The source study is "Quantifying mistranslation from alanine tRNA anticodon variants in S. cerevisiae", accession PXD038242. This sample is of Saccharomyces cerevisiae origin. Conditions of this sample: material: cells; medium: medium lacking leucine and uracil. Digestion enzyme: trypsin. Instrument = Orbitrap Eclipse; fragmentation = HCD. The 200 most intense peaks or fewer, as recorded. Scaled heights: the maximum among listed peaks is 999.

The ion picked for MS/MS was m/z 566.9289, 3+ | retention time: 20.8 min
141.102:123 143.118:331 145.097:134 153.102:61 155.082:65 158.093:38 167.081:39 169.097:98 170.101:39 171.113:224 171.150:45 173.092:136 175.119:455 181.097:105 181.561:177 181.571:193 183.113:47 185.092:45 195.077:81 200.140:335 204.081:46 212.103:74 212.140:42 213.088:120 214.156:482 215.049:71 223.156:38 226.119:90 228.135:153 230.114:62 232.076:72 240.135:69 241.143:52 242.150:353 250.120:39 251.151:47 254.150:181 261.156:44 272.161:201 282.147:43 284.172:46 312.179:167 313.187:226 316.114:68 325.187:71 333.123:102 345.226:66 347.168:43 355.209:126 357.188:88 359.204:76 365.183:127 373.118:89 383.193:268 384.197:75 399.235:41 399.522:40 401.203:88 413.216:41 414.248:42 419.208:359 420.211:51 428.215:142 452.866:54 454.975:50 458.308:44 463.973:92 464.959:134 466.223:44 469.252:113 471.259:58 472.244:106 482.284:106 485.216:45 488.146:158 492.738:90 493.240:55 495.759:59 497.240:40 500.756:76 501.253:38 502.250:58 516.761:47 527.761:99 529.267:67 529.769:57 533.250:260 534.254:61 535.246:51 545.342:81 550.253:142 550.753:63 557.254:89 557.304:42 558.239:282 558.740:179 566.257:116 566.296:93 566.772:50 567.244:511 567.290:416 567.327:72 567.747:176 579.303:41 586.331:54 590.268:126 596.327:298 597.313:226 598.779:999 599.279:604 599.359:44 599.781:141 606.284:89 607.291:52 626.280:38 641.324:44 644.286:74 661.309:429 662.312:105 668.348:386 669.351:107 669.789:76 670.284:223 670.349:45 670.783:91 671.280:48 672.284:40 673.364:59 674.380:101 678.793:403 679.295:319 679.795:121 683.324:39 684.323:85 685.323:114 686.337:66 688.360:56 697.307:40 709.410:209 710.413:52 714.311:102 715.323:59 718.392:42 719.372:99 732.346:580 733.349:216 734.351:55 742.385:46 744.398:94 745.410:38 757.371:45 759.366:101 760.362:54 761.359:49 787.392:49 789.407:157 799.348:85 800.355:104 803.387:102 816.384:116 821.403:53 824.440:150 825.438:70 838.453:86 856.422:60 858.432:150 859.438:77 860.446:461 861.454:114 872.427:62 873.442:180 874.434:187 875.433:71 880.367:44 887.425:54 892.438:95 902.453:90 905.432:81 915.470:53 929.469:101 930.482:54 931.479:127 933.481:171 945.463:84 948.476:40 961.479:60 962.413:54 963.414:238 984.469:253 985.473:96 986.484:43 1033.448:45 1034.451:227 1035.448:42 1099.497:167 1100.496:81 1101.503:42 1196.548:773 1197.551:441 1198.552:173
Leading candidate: VATAC[Carbamidomethyl]PDC[Carbamidomethyl]DINK[Acetyl]HR
Conf.: near certain, 99%
Modifications: carbamidomethylation on C5, carbamidomethylation on C8 and acetylation on K12
Mass error: +2.1 ppm
Intensity explained: 35%
Bond coverage: 13 of 13
Protein match: Negative regulator of sporulation MDS3 (MDS3, P53094)
Residues: 402-415
Measured neutral mass: 1697.765 Da
Residues the ladder does not order: none
Interpreted peaks: y9++ at 598.78, y9 at 1196.55, y9++ iso1 at 599.28, y1 at 175.12, y9 iso1 at 1197.55, y10++ at 678.79, a2 at 143.12, y10++ iso1 at 679.30, y4 at 596.33, y7 at 984.47, b2 at 171.11, y10-NH3++ at 670.28, y5 at 709.41, b3 at 272.16, b3-H2O at 254.15, y9 iso2 at 1198.55, y2 at 312.18, y8 at 1099.50, internal-PDC[Carbamidomethyl]D at 488.15, y6 at 824.44, y8++ at 550.25, y9++ iso2 at 599.78, y9-NH3++ at 590.27, y5++ at 355.21, y10++ iso2 at 679.80, y3 at 482.28, y13++ at 800.36, y11++ at 714.31, internal-TAC[Carbamidomethyl] at 333.12, y7 iso1 at 985.47, y10-NH3++ iso1 at 670.78, y7++ at 492.74, internal-C[Carbamidomethyl]PD at 373.12, y8 iso1 at 1100.50, y10-H2O++ at 669.79, b4-H2O at 325.19, y6 iso1 at 825.44, y8++ iso1 at 550.75, b2-H2O at 153.10, y7++ iso1 at 493.24, y5 iso1 at 710.41, y10-NH3++ iso2 at 671.28, b5-H2O at 485.22, y7 iso2 at 986.48, y8 iso2 at 1101.50, y4-NH3 at 579.30, y1-NH3 at 158.09